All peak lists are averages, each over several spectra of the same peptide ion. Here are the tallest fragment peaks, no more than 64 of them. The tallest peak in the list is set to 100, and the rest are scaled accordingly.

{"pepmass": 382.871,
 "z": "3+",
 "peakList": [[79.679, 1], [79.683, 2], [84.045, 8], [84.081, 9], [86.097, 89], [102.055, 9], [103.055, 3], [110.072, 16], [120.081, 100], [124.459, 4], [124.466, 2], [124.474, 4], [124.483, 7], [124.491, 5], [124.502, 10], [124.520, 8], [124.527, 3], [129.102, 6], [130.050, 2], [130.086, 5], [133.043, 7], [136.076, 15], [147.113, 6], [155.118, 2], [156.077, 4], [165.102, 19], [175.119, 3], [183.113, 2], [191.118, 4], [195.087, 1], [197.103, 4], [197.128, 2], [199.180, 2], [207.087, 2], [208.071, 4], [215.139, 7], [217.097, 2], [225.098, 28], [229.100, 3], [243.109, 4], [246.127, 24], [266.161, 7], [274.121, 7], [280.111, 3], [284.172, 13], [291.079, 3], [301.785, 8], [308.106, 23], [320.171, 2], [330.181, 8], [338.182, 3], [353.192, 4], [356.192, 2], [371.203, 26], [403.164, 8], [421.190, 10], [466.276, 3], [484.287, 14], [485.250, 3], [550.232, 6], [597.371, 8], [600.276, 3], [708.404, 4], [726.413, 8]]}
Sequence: FC[Carbamidomethyl]LELLSHK
Match confidence: 99%
Calculated mass: 1145.5903 Da; Intensity explained: 76%; Cleavages seen: 7 of 8; Order not fixed by the main ion series: F1-C2
What each peak is:
- imm. E-H2O, 84.045
- imm. K-NH3, 84.081
- imm. L/I, 86.097
- imm. E, 102.055
- imm. H, 110.072
- imm. F, 120.081
- y_1-H2O, 129.102
- y_1-NH3, 130.086
- imm. C(cam), 133.043
- y_1, 147.113
- SH-CO internal, 197.103
- SH-H2O internal, 207.087
- SH internal, 225.098
- C[Carbamidomethyl]L-CO internal, 246.127
- y_2-H2O, 266.161
- C[Carbamidomethyl]L internal, 274.121
- a_2, 280.111
- y_2, 284.172
- b_2, 308.106
- LSH-H2O internal, 320.171
- LSH internal, 338.182
- y_3-H2O, 353.192
- y_3, 371.203
- C[Carbamidomethyl]LE internal, 403.164
- b_3, 421.190
- y_4-H2O, 466.276
- y_4, 484.287
- b_4, 550.232
- y_5, 597.371
- y_6-H2O, 708.404
- y_6, 726.413

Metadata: The origin of the sample is Escherichia coli. Acquired with HCD fragmentation.